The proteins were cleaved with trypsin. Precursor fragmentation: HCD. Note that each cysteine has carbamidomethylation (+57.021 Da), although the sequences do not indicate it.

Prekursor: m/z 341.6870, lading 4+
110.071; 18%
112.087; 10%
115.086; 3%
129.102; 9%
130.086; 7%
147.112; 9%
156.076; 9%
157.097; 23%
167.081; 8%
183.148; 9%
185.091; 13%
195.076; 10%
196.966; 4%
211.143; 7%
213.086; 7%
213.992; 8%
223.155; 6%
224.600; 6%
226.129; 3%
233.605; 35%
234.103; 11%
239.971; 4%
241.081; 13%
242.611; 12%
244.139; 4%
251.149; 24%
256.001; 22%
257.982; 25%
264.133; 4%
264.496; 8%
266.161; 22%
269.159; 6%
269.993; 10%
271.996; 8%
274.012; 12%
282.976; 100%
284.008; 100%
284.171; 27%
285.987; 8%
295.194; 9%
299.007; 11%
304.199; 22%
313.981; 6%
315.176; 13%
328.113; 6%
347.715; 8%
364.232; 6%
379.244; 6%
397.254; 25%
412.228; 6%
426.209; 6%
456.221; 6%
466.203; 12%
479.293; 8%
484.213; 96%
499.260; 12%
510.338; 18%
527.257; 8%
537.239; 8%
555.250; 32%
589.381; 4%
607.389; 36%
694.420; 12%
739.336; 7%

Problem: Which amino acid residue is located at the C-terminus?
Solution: K, lysine.

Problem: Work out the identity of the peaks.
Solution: 147.112 is y1 +K | 284.171 is y2 +H | 397.254 is y3 +L | 510.338 is y4 +L | 607.389 is y5 +P | 304.199 is y5²⁺ | 694.420 is y6 +S | 347.715 is y6²⁺ | 264.496 is y7³⁺ +P | 129.102 is y1-H2O | 130.086 is y1-NH3 | 266.161 is y2-H2O | 379.244 is y3-H2O | 241.081 is b2-H2O | 328.113 is b3-H2O | 484.213 is b4-H2O | 242.611 is b4-H2O²⁺ | 555.250 is b5-H2O | 739.336 is b7-H2O | 315.176 is SRA internal | 364.232 is LLH internal | 412.228 is SRAP internal | 110.071 is immonium H | 112.087 is immonium R-NH3

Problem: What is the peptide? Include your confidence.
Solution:
* EESRAPSPLLHK (0.99)

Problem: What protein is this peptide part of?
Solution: Protein chibby homolog 2 (CBY2, Q8NA61), residues 210 to 221.